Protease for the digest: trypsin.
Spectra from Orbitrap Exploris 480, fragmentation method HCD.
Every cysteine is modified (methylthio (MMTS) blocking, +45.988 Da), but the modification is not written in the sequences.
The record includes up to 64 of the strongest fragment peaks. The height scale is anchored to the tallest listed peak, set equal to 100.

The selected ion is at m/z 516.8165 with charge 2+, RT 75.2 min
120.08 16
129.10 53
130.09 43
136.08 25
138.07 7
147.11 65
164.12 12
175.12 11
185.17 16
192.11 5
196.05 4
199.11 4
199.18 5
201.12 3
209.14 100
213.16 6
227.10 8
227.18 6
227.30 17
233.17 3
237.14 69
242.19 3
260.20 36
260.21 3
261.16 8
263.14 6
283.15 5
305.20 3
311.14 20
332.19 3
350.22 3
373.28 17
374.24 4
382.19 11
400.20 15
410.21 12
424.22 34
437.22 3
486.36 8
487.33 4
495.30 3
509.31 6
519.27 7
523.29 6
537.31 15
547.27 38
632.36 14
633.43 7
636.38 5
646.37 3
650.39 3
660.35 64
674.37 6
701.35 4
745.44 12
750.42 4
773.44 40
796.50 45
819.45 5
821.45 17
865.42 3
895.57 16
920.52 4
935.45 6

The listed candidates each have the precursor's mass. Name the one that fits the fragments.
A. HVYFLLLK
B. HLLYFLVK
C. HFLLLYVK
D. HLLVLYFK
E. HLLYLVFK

Option A.

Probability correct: 0.99
Interpreted peaks: [(209.14, "a2"), (237.14, "b2"), (147.11, "y1"), (660.35, "b5"), (129.10, "y1-H2O"), (796.50, "y6"), (130.09, "y1-NH3"), (773.44, "b6"), (547.27, "b4"), (260.20, "y2"), (424.22, "int(YFL)"), (136.08, "imm. Y"), (311.14, "int(YF)"), (373.28, "y3"), (120.08, "imm. F"), (895.57, "y7"), (400.20, "b3"), (537.31, "int(YFLL)"), (632.36, "a5"), (410.21, "int(VYF)"), (745.44, "a6"), (382.19, "b3-H2O"), (486.36, "y4"), (261.16, "int(FL)"), (519.27, "a4"), (633.43, "y5"), (263.14, "int(VY)"), (227.18, "int(LL)"), (523.29, "int(VYFL)"), (283.15, "int(YF-CO)"), (199.18, "int(LL-CO)"), (374.24, "int(FLL)"), (487.33, "int(FLLL)"), (233.17, "int(FL-CO)"), (242.19, "y2-H2O")]